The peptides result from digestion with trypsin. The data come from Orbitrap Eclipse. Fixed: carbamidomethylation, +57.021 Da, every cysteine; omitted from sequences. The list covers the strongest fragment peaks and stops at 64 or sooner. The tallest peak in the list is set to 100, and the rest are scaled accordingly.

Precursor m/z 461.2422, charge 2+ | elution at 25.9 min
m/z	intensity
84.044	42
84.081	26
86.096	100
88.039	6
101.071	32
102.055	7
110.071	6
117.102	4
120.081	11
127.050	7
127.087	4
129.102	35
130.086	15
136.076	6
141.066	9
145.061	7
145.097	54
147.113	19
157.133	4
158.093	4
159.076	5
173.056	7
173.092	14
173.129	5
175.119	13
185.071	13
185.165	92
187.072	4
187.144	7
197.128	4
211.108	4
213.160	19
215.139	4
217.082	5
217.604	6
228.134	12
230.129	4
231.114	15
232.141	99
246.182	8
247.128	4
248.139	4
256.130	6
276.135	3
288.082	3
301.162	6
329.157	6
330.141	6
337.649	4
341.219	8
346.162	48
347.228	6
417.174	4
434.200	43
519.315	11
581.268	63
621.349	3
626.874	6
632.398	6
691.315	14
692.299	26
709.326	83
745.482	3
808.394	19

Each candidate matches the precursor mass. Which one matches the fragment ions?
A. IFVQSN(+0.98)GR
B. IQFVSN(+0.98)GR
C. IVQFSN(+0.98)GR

C
b and y ions matched to peaks: 5 for A, 5 for B and 9 for C.

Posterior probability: 98%
Fragment assignments:
84.044  immonium Q-NH3
86.096  immonium L/I
101.071  immonium Q
120.081  immonium F
145.061  int N(+0.98)G-CO
158.093  y1-NH3
173.056  int N(+0.98)G
175.119  y1
185.165  a2
213.160  b2
217.604  y4 2+
228.134  int VQ
232.141  y2
248.139  int QF-CO
276.135  int QF
329.157  y3-H2O
330.141  y3-NH3
341.219  b3
346.162  y6-H2O 2+
417.174  y4-NH3
434.200  y4
581.268  y5
691.315  y6-H2O
692.299  y6-NH3
709.326  y6
808.394  y7